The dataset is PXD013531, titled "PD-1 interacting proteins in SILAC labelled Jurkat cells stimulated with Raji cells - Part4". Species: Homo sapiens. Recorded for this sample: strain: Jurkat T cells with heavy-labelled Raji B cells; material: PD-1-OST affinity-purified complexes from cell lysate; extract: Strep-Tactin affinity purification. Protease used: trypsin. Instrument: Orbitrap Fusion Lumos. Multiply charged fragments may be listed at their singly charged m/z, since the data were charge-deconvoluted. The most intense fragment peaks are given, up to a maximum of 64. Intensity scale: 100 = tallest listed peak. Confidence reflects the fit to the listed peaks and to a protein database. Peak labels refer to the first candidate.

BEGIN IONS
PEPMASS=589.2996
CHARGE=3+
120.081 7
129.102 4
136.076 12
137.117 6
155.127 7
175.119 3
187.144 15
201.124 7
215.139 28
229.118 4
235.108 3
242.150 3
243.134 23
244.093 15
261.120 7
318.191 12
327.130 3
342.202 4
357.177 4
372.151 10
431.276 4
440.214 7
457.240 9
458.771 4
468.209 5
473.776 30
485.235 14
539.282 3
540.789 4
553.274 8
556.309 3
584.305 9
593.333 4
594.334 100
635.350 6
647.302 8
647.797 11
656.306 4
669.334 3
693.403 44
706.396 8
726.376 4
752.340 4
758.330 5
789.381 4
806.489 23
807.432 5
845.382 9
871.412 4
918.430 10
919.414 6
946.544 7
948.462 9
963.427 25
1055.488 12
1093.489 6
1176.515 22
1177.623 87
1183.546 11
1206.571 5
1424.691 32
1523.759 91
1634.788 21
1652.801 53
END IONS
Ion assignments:
| m/z | ion |
|---|---|
| 155.127 | y1 +K[Label:13C(6)15N(2)] |
| 318.191 | y2 +Y |
| 431.276 | y3 +I |
| 789.381 | y6 +NED |
| 918.430 | y7 +E |
| 1055.488 | y8 +H |
| 1183.546 | y9 +Q |
| 656.306 | y10++ +Q |
| 1424.691 | y11 +L |
| 1523.759 | y12 +V |
| 1652.801 | y13 +E |
| 243.134 | b2 +IE |
| 342.202 | b3 +V |
| 137.117 | y1-H2O |
| 647.302 | y10-H2O++ |
| 647.797 | y10-NH3++ |
| 1634.788 | y13-H2O |
| 215.139 | a2 |
| 201.124 | int EV-CO |
| 229.118 | int EV |
| 242.150 | int LQ |
| 244.093 | int EN |
| 136.076 | imm(Y) |
Assignment: IEVLQQHENEDIYK[Label:13C(6)15N(2)], secure
PTMs: a heavy SILAC label on K14; Chemical formula: C71[13C]6H120N18[15N]2O27; Explained intensity: 42%; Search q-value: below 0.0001; From protein: Importin subunit alpha-4 (KPNA3, O00505); Neutral mass: 1764.877 Da